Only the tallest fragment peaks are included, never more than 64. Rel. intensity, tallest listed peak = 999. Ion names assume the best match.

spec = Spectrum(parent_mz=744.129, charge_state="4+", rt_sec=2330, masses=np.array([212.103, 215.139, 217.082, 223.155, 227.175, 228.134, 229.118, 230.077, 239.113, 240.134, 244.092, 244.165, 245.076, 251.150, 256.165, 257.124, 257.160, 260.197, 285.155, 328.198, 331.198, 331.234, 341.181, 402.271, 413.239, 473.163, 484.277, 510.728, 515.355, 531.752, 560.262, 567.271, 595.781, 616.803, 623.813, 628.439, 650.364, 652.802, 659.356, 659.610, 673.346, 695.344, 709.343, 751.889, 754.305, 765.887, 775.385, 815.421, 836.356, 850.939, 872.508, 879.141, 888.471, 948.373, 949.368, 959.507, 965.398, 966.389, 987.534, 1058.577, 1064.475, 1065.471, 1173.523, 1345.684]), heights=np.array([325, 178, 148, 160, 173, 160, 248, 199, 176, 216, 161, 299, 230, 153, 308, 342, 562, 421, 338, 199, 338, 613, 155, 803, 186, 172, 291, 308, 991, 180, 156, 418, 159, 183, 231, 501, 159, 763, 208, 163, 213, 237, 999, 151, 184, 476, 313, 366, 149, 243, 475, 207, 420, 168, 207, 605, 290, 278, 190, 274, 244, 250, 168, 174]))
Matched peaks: 260.197 -> y2 +IK | 331.234 -> y3 +A | 402.271 -> y4 +A | 515.355 -> y5 +L | 628.439 -> y6 +I | 872.508 -> y8 +ED | 987.534 -> y9 +D | 285.155 -> b4 | 595.781 -> b13++ | 652.802 -> b14++ +N | 709.343 -> b15++ +L | 765.887 -> b16++ +I | 815.421 -> b17++ +V | 850.939 -> b18++ +A | 1173.523 -> b24++ | 257.160 -> a4 | 228.134 -> int. GAV | 244.092 -> int. AGD | 256.165 -> int. LAA | 413.239 -> int. DILA
Sequences that fit:
#1 GGAVATSVAHDSHNLIVAGDNDEDILAAIK	90%
Molecular formula: C126H205N37O46
Monoisotopic mass: 2972.4839 Da
Explained intensity: 46%
Measured neutral mass: 2972.487 Da

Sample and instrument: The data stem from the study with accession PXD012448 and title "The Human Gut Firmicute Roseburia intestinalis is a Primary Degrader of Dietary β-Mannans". The sample analysed here came from Roseburia intestinalis L1-82. Protease used: trypsin. Mass spectrometer: Q Exactive. Fragmentation method: HCD.